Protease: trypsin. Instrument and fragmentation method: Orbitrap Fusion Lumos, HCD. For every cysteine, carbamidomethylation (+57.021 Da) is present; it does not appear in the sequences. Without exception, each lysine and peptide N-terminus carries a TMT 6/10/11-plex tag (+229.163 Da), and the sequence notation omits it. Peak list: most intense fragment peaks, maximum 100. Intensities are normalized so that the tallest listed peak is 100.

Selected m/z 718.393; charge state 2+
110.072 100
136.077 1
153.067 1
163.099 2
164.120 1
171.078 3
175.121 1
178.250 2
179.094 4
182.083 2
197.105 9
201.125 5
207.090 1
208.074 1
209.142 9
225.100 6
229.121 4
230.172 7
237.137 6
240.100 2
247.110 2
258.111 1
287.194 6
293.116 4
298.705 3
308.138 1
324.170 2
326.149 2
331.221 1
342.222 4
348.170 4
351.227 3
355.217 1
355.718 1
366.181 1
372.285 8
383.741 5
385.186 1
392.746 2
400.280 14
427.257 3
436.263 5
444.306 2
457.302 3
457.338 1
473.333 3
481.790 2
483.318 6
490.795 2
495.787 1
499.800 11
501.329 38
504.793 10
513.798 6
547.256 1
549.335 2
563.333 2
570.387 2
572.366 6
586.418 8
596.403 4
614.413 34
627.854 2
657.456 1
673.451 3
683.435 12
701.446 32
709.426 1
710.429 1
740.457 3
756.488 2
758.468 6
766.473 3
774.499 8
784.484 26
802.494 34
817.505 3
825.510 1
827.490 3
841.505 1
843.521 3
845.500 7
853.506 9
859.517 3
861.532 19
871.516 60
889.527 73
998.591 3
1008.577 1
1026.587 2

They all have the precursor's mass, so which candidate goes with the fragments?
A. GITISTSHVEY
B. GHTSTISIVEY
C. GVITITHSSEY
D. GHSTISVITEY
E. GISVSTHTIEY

Candidate A.

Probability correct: 99%
Peak labels: Imm-H 110.07, Imm-Y 136.08, y1 182.08, internal SH-28 197.11, internal IS 201.13, internal SH-18 207.09, internal HV-28 209.14, internal SH 225.10, internal VE 229.12, tag ion 230.17, internal HV 237.14, b1 287.19, y2-18 293.12, internal TSH-18 308.14, internal SHV 324.17, internal TSH 326.15, internal HVE-18 348.17, internal HVE 366.18, a2 372.29, b2 400.28, a3 473.33, b3-18 483.32, b3 501.33, b8-18^2 504.79, b8^2 513.80, y4 547.26, b9^2 563.33, a4 586.42, b4-18 596.40, b4 614.41, b10^2 627.85, a5 673.45, b5-18 683.44, b5 701.45, a6 774.50, b6-18 784.48, b6 802.49, a7 861.53, b7-18 871.52, b7 889.53, a8 998.59, b8-18 1008.58, b8 1026.59